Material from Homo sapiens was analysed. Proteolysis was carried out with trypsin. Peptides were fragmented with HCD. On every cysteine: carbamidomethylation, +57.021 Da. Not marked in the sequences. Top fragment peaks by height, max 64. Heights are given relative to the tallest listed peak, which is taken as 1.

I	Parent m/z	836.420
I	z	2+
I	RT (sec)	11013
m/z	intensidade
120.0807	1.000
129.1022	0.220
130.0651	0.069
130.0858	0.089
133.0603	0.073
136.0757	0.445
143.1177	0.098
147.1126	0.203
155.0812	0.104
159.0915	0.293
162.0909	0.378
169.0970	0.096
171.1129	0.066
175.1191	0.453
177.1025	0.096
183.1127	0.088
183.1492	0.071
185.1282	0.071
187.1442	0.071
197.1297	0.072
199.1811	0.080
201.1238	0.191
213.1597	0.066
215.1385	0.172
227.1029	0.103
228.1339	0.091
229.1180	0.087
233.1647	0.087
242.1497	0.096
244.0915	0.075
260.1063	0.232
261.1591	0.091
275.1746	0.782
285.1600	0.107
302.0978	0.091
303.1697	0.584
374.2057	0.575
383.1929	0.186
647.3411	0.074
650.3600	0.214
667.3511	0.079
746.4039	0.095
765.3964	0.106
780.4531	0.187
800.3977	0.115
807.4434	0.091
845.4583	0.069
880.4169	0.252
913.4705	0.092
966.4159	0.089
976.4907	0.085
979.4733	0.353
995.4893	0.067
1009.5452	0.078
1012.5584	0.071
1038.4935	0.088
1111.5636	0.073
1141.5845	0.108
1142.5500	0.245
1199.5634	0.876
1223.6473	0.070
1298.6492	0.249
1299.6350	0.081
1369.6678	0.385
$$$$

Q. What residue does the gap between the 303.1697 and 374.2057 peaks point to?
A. A residue mass of 71.0371, that of alanine (A), matches the observed gap of 71.0360.

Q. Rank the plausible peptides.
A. [+42.0106]-FIAVGYVDDTQFVR - 99%

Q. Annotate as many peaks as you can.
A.
mz,ion
120.0807,imm F
136.0757,imm Y
143.1177,AV-CO internal
162.0909,a1
171.1129,AV internal
175.1191,y1
185.1282,IA internal
228.1339,AVG internal
275.1746,a2
285.1600,b2-H2O
303.1697,b2
374.2057,b3
650.3600,y5
765.3964,y6
880.4169,y7
979.4733,y8
1142.5500,y9
1199.5634,y10
1298.6492,y11
1369.6678,y12

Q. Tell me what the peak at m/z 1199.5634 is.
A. The ion observed at m/z 1199.5634 is y10. It represents the last 10 residues (GYVDDTQFVR), charge 1+.